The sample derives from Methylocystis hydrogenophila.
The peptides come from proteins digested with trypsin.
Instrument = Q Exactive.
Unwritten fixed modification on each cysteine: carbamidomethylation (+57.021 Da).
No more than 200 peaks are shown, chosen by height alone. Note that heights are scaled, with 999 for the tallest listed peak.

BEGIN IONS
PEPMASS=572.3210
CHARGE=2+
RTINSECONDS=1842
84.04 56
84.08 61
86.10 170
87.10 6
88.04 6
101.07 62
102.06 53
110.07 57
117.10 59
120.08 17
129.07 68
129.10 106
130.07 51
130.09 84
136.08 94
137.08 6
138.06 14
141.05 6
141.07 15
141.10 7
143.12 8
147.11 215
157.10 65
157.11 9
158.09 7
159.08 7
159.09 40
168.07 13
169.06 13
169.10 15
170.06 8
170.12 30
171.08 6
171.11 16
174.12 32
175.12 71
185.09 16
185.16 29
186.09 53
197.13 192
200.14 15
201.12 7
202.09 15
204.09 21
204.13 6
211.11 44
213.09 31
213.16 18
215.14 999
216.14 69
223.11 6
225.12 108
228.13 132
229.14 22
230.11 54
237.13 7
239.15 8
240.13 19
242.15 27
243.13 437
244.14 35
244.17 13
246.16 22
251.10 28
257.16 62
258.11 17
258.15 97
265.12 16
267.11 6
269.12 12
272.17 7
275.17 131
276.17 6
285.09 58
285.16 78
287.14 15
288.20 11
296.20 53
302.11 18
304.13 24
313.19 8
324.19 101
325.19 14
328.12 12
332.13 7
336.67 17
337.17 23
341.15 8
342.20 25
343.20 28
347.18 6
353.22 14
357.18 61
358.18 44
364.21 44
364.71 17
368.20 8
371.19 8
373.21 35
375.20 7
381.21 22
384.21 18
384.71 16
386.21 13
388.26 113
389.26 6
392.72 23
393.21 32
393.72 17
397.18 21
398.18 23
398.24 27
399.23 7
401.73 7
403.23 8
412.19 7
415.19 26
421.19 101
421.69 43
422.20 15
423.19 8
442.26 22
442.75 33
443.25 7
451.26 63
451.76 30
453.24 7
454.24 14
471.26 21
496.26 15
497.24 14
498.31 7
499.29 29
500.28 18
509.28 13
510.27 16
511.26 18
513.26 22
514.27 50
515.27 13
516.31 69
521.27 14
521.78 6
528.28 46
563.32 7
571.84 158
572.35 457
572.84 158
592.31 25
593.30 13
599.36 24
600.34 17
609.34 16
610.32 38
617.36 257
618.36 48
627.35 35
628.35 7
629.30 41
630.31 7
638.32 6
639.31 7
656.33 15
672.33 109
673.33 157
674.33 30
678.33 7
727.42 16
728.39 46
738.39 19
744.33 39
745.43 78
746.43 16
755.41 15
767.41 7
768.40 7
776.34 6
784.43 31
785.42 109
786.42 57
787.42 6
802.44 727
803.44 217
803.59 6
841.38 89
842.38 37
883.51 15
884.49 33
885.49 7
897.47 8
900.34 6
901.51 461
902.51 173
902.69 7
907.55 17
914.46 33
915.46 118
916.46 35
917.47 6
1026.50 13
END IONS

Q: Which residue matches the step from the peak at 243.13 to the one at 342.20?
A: Spacing 99.07 -> valine (V), residue mass 99.07.

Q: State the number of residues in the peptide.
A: Residues: 10.

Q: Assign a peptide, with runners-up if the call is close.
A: EIVGQTQIQK (confidence 0.99)

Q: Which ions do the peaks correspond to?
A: y1 (147.11), y2 (275.17), y3 (388.26), y4 (516.31), y5 (617.36), y6 (745.43), y6++ (373.21), y7 (802.44), y7++ (401.73), y8 (901.51), y8++ (451.26), b2 (243.13), b3 (342.20), y1-H2O (129.10), y1-NH3 (130.09), y2-H2O (257.16), y2-NH3 (258.15), y4-H2O (498.31), y4-NH3 (499.29), y6-NH3 (728.39), y6-H2O++ (364.21), y7-H2O (784.43), y7-NH3 (785.42), y7-H2O++ (392.72), y7-NH3++ (393.21), y8-NH3 (884.49), y8-NH3++ (442.75), b2-H2O (225.12), b3-H2O (324.19), b4-H2O (381.21), b5-H2O (509.28), b6-H2O (610.32), a1 (102.06), a2 (215.14), internal VG (157.10), internal GQ-CO (158.09), internal IV-CO (185.16), internal GQ (186.09), internal IV (213.16), internal QT (230.11), internal QI (242.15), internal GQT-H2O (269.12), internal VGQ (285.16), internal GQT (287.14), internal TQI (343.20), internal VGQT (386.21), internal IVGQ (398.24), internal GQTQ (415.19), internal QTQI (471.26), Imm-E-H2O (84.04), Imm-K-NH3 (84.08), Imm-L/I (86.10), Imm-Q (101.07), Imm-L/I M+1 (87.10), a2 M+1 (216.14), b2 M+1 (244.14), y2 M+1 (276.17), b3-H2O M+1 (325.19), y6-H2O++ M+1 (364.71), y3 M+1 (389.26), y7-NH3++ M+1 (393.72), y8-NH3++ M+1 (443.25), y8++ M+1 (451.76), y5 M+1 (618.36), y6 M+1 (746.43), y7-NH3 M+1 (786.42), y7-NH3 M+2 (787.42), y7 M+1 (803.44), y8-NH3 M+1 (885.49), y8 M+1 (902.51)
Probably mixed in: WDPDDGANPR [z=2] - y1 (175.12), y2 (272.17), b2 (302.11), y5 (514.27), y6 (629.30), y7 (744.33), y8 (841.38)